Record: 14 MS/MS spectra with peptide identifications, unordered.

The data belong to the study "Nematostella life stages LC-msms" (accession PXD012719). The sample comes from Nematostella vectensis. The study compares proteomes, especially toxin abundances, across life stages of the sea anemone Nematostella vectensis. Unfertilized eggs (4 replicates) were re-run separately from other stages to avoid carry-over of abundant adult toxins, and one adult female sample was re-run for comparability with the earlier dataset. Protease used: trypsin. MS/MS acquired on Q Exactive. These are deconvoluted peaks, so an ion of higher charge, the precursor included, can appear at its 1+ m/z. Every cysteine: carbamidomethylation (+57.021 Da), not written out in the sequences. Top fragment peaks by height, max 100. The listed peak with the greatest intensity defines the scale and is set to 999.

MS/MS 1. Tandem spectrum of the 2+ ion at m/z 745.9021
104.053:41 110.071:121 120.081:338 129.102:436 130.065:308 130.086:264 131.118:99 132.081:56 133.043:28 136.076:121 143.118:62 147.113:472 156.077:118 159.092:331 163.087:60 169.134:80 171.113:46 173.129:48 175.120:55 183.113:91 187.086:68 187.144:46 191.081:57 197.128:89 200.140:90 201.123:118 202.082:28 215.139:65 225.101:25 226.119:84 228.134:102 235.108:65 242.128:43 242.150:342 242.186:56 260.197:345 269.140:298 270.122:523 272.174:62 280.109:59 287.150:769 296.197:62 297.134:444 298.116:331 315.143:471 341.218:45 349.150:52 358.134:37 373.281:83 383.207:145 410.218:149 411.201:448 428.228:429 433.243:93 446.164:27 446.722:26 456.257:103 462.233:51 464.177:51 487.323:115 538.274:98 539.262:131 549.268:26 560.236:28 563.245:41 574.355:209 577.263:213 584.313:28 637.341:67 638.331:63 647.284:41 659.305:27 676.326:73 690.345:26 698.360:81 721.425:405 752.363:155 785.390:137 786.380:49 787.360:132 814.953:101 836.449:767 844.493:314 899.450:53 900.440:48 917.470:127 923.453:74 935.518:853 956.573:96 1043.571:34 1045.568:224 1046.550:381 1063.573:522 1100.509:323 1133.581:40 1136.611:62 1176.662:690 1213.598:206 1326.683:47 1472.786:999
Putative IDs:
1) QWLQVDFSNIIK - 0.99
Elemental formula: C70H107N17O19; Mass error: -2.2 ppm; Matched intensity: 64%; Order not fixed by the main ion series: Q1-W2
Assignments:
935.518 y8
287.150 a2
836.449 y7
1176.662 y10
1063.573 y9
147.113 y1
315.143 b2
411.201 b3-NH3
297.134 b2-H2O
129.102 y1-H2O
428.228 b3
721.425 y6
1046.550 y9-NH3
260.197 y2
242.150 int LQ
120.081 imm(F)
159.092 imm(W)
298.116 b2-NH3
1100.509 b9-H2O
130.086 y1-NH3
1045.568 y9-H2O
574.355 y5
1213.598 b10-H2O
410.218 b3-H2O
539.262 b4-NH3
487.323 y4
228.134 int QV
538.274 b4-H2O
200.140 int QV-CO
373.281 y3
637.341 b5-H2O
235.108 int FS
638.331 b5-NH3
242.186 y2-H2O
349.150 int FSN
462.233 int FSNI
464.177 int DFSN
1326.683 b11-H2O
341.218 int LQV
202.082 int SN

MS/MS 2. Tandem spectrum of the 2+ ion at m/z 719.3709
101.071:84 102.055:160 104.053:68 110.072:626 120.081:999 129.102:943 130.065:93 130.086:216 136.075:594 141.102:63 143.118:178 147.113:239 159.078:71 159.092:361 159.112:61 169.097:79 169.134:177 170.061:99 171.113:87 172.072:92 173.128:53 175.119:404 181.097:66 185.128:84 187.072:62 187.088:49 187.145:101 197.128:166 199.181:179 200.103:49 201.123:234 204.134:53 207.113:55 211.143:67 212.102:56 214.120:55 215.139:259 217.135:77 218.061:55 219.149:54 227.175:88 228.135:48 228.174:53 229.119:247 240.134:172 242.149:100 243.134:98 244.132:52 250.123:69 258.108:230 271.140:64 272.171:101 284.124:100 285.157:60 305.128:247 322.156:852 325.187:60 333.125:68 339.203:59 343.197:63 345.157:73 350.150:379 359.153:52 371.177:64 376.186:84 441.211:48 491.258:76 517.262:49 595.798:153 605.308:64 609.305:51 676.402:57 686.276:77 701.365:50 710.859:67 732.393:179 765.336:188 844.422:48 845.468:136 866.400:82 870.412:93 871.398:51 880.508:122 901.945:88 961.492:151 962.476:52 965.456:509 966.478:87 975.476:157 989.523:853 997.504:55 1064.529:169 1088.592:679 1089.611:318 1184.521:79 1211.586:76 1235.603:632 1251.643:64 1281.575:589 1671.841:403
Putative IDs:
1) WYVGSLEETVVR - 0.99
Elemental formula: C66H100N16O20; Mass error: -1.9 ppm; Matched intensity: 27%; Order not fixed by the main ion series: G4-S5, E7-V11
Assignments:
989.523 y9
322.156 a2
1088.592 y10
136.075 imm(Y)
175.119 y1
350.150 b2
159.092 imm(W)
732.393 y6
102.055 imm(E)
845.468 y7
710.859 precursor-NH3++
1251.643 y11

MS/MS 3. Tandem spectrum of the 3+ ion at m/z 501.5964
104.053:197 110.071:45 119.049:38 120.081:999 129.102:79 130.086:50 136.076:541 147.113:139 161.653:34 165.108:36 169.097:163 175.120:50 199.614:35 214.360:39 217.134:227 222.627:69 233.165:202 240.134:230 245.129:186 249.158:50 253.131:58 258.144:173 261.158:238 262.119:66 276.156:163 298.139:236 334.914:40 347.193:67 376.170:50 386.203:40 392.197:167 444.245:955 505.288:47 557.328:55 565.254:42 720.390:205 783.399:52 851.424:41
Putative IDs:
1) FIFPFMYLPAEK - 0.99
Elemental formula: C77H107N13O16S; Mass error: -0.4 ppm; Matched intensity: 87%; Order not fixed by the main ion series: F1-I2, F3-P4
Assignments:
120.081 imm(F)
444.245 y4
136.076 imm(Y)
261.158 b2
298.139 int PAE
217.134 int FP-CO
720.390 y6
233.165 a2
104.053 imm(M)
245.129 int FP
258.144 y2-H2O
392.197 int FPF
276.156 y2
169.097 int PA
147.113 y1
129.102 y1-H2O
222.627 y4++
347.193 y3
557.328 y5
783.399 b6
376.170 int PFM
130.086 y1-NH3
505.288 b4
851.424 y7

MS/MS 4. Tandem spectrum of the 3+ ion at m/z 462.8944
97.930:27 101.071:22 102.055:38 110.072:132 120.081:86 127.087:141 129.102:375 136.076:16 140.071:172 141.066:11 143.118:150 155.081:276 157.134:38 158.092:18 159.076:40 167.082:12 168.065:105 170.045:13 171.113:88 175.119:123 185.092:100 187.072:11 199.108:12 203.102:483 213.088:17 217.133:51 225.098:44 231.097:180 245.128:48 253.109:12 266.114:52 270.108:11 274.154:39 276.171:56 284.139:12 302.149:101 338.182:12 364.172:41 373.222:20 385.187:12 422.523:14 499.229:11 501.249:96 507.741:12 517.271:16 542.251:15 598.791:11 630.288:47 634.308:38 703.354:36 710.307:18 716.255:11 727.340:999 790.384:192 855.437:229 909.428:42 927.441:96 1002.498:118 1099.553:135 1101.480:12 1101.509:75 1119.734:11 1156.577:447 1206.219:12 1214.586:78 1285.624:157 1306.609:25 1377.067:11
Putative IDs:
1) TEGPFKPEYYR - 0.99
Elemental formula: C65H91N15O19; Mass error: -0.1 ppm; Matched intensity: 66%; Order not fixed by the main ion series: none
Assignments:
727.340 y5
203.102 a2
1156.577 y9
155.081 int GP
855.437 y6
231.097 b2
1285.624 y10
127.087 int GP-CO
1099.553 y8
175.119 y1
1002.498 y7
302.149 int GPF
501.249 y3
120.081 imm(F)
276.171 int FK
217.133 int PF-CO
245.128 int PF
630.288 y4
364.172 y5++
159.076 int EG-CO
102.055 imm(E)
634.308 y10-H2O++
373.222 int PFK
158.092 y1-NH3
710.307 y5-NH3
213.088 b2-H2O
136.076 imm(Y)
338.182 y2
270.108 b3-H2O
187.072 int EG

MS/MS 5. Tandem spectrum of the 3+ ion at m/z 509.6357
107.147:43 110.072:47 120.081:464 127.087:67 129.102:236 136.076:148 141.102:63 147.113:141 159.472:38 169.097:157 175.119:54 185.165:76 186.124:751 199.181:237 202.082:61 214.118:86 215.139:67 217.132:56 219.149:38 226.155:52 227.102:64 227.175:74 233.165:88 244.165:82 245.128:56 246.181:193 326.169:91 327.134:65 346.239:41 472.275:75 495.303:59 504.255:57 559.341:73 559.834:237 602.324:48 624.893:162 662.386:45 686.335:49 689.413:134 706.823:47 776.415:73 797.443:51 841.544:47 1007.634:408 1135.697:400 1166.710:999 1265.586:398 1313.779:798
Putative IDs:
1) NVFPEVLKKPEVK - 0.98
Elemental formula: C72H119N17O19; Mass error: -1.0 ppm; Matched intensity: 53%; Order not fixed by the main ion series: N1-V2, P4-V6, L7-K9, P10-E11
Assignments:
1166.710 y10
1313.779 y11
186.124 a2
120.081 imm(F)
129.102 y1-H2O
246.181 y2
147.113 y1
326.169 int PEV
214.118 b2
472.275 y4
227.102 int PE
245.128 int FP
217.132 int FP-CO
226.155 int KP
841.544 y7

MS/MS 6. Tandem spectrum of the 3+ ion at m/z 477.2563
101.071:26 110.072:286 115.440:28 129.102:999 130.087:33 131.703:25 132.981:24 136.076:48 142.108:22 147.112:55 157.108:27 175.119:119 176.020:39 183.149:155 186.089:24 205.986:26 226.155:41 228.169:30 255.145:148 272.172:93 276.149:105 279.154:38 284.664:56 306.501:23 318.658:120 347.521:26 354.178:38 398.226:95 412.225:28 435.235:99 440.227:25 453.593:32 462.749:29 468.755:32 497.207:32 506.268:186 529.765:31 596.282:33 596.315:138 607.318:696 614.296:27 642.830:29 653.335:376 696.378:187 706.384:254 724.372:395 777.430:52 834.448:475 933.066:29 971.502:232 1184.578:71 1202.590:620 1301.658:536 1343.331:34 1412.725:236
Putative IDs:
1) KVGSSHGAVTAYPR - 0.99
Elemental formula: C62H100N20O19; Mass error: -0.2 ppm; Matched intensity: 69%; Order not fixed by the main ion series: G3-S4
Assignments:
607.318 y5
1202.590 y12
1301.658 y13
834.448 y8
724.372 b8
653.335 b7
110.072 imm(H)
706.384 y6
971.502 y9
696.378 a8
506.268 y4
255.145 y2-NH3
596.315 b6
318.658 b7-NH3++
175.119 y1
435.235 y3
272.172 y2
1184.578 y12-H2O
777.430 y7
136.076 imm(Y)
354.178 b8-NH3++
529.765 y10++
228.169 b2
462.749 b10++
412.225 b9++
157.108 y1-H2O

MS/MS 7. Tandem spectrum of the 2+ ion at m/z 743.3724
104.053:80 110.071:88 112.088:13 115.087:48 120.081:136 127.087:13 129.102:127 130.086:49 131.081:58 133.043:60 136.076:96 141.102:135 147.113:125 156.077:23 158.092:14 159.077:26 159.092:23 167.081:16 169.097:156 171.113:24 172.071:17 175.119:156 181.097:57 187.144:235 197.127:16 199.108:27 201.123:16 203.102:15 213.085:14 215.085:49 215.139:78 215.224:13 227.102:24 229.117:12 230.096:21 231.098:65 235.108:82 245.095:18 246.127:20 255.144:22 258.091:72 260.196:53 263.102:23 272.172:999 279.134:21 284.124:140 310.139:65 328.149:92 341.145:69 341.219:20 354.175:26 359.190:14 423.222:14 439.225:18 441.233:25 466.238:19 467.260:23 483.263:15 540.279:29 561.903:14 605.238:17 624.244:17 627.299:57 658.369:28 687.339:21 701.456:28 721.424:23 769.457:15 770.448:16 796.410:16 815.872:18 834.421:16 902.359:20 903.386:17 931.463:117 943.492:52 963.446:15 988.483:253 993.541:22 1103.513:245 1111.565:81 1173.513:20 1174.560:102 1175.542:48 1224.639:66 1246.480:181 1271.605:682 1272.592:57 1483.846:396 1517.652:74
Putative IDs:
1) TIPADGPFFTYTR - 0.99
Elemental formula: C70H100N16O20; Mass error: +0.2 ppm; Matched intensity: 37%; Order not fixed by the main ion series: T1-I2, Y11-T12
Assignments:
1271.605 y11
988.483 y8
1103.513 y9
187.144 a2
175.119 y1
284.124 int PAD
120.081 imm(F)
931.463 y7
1174.560 y10
136.076 imm(Y)
215.139 b2
341.145 int PADG
627.299 y11-H2O++
540.279 y4
687.339 y5
466.238 y7++
439.225 y3
834.421 y6
197.127 b2-H2O
158.092 y1-NH3
112.088 imm(R-NH3)

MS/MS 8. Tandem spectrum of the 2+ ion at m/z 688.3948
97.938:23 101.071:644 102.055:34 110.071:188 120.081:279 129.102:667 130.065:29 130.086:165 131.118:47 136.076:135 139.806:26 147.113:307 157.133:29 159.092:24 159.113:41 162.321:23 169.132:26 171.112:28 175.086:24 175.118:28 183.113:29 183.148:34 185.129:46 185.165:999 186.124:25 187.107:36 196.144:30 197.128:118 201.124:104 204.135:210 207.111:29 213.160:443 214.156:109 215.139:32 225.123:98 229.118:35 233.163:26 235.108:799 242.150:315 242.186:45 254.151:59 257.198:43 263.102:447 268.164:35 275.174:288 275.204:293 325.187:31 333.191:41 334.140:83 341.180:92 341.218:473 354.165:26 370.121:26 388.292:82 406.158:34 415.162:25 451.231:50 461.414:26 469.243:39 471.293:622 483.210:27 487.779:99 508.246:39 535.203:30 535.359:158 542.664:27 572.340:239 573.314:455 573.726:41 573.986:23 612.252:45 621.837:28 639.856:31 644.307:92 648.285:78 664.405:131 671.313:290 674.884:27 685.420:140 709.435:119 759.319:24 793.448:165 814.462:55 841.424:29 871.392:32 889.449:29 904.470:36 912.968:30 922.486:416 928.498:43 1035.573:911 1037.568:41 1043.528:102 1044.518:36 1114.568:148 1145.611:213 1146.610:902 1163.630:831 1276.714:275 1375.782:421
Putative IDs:
1) VLQLEEEFIKK - 0.99
Elemental formula: C64H106N14O19; Mass error: -0.6 ppm; Matched intensity: 62%; Order not fixed by the main ion series: none
Assignments:
185.165 a2
1035.573 y8
1146.610 y9-NH3
1163.630 y9
129.102 y1-H2O
101.071 imm(Q)
341.218 b3
573.314 y9-H2O++
213.160 b2
1375.782 precursor
922.486 y7
242.150 int LQ
147.113 y1
275.204 y2
120.081 imm(F)
1276.714 y10
1145.611 y9-H2O
793.448 y6
130.086 y1-NH3
535.359 y4
664.405 y5
214.156 int LQ-CO
388.292 y3
242.186 int IK
257.198 y2-H2O
904.470 y7-H2O
406.158 int EEF
102.055 imm(E)
535.203 int EEEF
841.424 b7

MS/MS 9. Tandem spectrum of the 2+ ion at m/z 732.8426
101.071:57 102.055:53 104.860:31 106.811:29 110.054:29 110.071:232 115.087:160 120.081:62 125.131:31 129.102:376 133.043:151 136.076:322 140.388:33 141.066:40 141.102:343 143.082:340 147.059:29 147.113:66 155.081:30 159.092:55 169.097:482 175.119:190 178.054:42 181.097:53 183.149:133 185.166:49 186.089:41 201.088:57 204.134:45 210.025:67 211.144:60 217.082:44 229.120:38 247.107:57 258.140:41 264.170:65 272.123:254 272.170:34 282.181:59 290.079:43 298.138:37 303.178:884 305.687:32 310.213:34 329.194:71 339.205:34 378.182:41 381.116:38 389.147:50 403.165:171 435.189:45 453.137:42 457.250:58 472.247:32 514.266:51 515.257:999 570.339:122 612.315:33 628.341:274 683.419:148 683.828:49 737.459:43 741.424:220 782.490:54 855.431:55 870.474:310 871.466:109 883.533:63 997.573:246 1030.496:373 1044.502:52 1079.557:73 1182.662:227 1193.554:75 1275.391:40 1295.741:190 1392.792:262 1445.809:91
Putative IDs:
1) AAEYCELLPDQR - 0.99
Elemental formula: C62H97N17O22S; Mass error: -0.6 ppm; Matched intensity: 51%; Order not fixed by the main ion series: P9-D10
Assignments:
515.257 y4
303.178 y2
1030.496 y8
143.082 b2
136.076 imm(Y)
870.474 y7
628.341 y5
272.123 b3
741.424 y6
175.119 y1
403.165 int CEL
115.087 a2
133.043 imm(C(cam))
183.149 int LP-CO
1193.554 y9
211.144 int LP
201.088 int AE
101.071 imm(Q)
102.055 imm(E)
435.189 b4
290.079 int CE

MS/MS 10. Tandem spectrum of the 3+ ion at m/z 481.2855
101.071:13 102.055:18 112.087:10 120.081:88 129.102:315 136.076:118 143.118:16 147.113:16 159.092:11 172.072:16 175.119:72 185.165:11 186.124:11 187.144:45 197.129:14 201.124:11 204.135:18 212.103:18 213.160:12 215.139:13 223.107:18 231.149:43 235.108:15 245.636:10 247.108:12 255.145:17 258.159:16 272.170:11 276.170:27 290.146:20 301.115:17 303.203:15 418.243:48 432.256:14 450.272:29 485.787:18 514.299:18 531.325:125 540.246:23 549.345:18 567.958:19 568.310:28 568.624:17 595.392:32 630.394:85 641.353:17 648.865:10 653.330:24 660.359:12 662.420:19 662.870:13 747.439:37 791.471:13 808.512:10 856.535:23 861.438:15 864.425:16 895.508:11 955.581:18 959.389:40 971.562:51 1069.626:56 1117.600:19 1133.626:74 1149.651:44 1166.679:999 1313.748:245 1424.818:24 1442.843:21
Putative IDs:
1) KFPNFGRPILPR - 0.99
Elemental formula: C69H108N20O14; Mass error: -0.5 ppm; Matched intensity: 50%; Order not fixed by the main ion series: G6-R7, P8-L10
Assignments:
1166.679 y10
1313.748 y11
120.081 imm(F)
175.119 y1
1069.626 y9
1149.651 y10-NH3
595.392 y5
276.170 b2
955.581 y8
212.103 int PN
255.145 y2-NH3
258.159 b2-H2O
272.170 y2
648.865 y11-NH3++
112.087 imm(R-NH3)
808.512 y7

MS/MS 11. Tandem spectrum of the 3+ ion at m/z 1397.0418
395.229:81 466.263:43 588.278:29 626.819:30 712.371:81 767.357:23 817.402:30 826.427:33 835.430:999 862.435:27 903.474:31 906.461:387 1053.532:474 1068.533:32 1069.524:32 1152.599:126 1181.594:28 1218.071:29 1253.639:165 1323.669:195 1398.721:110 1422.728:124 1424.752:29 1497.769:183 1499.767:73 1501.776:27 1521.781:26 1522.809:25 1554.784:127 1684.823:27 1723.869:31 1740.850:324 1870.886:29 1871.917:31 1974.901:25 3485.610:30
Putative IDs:
1) EQPQHFSTLLAAVVEATLDGVLEGEGPFTVFAPSNAAFTK - 0.90
Elemental formula: C191H290N46O60; Mass error: -0.5 ppm; Matched intensity: 83%; Order not fixed by the main ion series: E1-F6, S7-L10, E15-E23, G24-E25, P27-F28, P33-A36, F38-K40
Assignments:
835.430 y8
1053.532 y10
906.461 y9
1740.850 y17
1323.669 b12
1497.769 y14
1253.639 y12
1554.784 y15
1152.599 y11
1422.728 b13
395.229 y3
466.263 y4
626.819 b11++
817.402 b15-NH3++
588.278 int PSNAAF
1181.594 b10
1521.781 b14
767.357 b6

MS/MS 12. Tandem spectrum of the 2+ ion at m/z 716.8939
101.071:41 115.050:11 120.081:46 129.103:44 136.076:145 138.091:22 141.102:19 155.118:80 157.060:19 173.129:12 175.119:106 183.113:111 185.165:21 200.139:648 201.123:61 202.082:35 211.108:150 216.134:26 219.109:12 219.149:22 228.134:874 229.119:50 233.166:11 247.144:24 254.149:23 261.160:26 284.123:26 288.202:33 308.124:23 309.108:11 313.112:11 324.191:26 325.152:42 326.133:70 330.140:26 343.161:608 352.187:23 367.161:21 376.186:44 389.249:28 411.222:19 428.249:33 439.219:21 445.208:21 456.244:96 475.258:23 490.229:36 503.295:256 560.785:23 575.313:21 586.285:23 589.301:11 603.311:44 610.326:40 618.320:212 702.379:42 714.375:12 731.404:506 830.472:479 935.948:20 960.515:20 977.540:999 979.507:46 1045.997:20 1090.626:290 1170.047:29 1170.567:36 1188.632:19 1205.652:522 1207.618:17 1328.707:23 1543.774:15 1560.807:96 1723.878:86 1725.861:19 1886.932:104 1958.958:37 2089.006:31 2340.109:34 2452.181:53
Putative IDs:
1) NLDIFVLDNTLR - 0.99
Elemental formula: C64H105N17O20; Mass error: +0.7 ppm; Matched intensity: 80%; Order not fixed by the main ion series: N1-L2
Assignments:
977.540 y8
228.134 b2
200.139 a2
343.161 b3
1205.652 y10
731.404 y6
830.472 y7
1090.626 y9
503.295 y4
618.320 y5
211.108 b2-NH3
175.119 y1
456.244 b4
326.133 b3-NH3
201.123 int LD-CO
229.119 int LD
120.081 imm(F)
603.311 b5
376.186 int DIF
325.152 b3-H2O
702.379 b6
288.202 y2
428.249 a4
389.249 y3
261.160 int IF
247.144 int FV
475.258 int DIFV
586.285 b5-NH3
219.149 int FV-CO
439.219 b4-NH3
960.515 y8-NH3
1188.632 y10-NH3
714.375 y6-NH3
233.166 int IF-CO

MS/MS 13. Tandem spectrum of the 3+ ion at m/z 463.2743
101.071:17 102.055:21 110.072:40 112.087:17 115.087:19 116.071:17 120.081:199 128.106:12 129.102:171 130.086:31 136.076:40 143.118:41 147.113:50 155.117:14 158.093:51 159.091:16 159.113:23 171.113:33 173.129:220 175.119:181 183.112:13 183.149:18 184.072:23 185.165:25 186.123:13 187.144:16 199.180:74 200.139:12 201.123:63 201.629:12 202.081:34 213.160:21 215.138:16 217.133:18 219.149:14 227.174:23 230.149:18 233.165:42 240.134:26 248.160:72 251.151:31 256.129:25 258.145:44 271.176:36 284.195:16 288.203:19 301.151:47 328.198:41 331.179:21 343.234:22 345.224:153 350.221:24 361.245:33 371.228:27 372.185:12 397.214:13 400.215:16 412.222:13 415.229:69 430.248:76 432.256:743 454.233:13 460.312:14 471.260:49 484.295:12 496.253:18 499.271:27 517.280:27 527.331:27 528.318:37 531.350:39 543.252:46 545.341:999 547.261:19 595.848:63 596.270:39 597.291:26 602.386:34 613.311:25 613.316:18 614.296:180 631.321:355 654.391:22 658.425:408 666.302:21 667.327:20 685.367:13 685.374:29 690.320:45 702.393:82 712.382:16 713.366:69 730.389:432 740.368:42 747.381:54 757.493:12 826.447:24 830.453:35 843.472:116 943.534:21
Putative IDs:
1) KMAVSNVLISGLR - 0.98
Elemental formula: C60H110N18O17S; Mass error: -0.5 ppm; Matched intensity: 73%; Order not fixed by the main ion series: K1-A3
Assignments:
545.341 y5
432.256 y4
730.389 b7
658.425 y6
631.321 b6
173.129 int IS-CO
175.119 y1
614.296 b6-NH3
345.224 y3
843.472 b8
702.393 a7
430.248 b4
199.180 int LI-CO
415.229 y4-NH3
713.366 b7-NH3
201.123 int IS
158.093 y1-NH3
301.151 int VSN
258.145 int AVS
143.118 int AV-CO
328.198 y3-NH3
528.318 y5-NH3
271.176 y2-NH3
202.081 int SN
171.113 int AV
517.280 b5
527.331 y5-H2O
371.228 int LISG
499.271 b5-H2O
240.134 int AVS-H2O
613.311 b6-H2O
185.165 int VL-CO
826.447 b8-NH3
227.174 int LI
184.072 int SN-H2O
331.179 b3
213.160 int VL
288.203 y2
112.087 imm(R-NH3)
712.382 b7-H2O
183.112 int IS-H2O
372.185 int AVSN
757.493 y7

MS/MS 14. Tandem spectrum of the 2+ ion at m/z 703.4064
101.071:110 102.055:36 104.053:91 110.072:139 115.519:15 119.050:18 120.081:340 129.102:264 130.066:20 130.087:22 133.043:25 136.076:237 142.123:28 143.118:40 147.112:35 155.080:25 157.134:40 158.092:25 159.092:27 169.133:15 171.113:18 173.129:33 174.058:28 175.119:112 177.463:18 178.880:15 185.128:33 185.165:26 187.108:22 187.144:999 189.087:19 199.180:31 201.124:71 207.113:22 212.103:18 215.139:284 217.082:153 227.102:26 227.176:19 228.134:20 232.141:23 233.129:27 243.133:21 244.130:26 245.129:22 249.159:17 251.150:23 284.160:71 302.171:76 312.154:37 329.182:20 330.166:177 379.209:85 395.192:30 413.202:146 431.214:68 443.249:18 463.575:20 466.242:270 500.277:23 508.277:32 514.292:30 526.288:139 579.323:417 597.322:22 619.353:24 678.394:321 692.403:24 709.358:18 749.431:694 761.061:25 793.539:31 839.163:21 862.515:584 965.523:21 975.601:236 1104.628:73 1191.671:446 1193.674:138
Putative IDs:
1) TISELLAVLSFGR - 0.99
Elemental formula: C64H108N16O19; Mass error: +0.4 ppm; Matched intensity: 76%; Order not fixed by the main ion series: T1-I2
Assignments:
187.144 a2
749.431 y7
862.515 y8
1191.671 y11
579.323 y5
120.081 imm(F)
678.394 y6
215.139 b2
466.242 y4
975.601 y9
330.166 int ISE
217.082 int SE
413.202 b4-H2O
526.288 b5-H2O
175.119 y1
379.209 y3
302.171 b3
284.160 b3-H2O
201.124 int IS
431.214 b4
143.118 int AV-CO
157.134 int LA-CO
312.154 int ISE-H2O
102.055 imm(E)
185.128 int LA
173.129 int IS-CO
199.180 int LL-CO
158.092 y1-NH3
232.141 y2
243.133 int EL
189.087 int SE-CO
227.176 int LL
443.249 int ISEL
171.113 int AV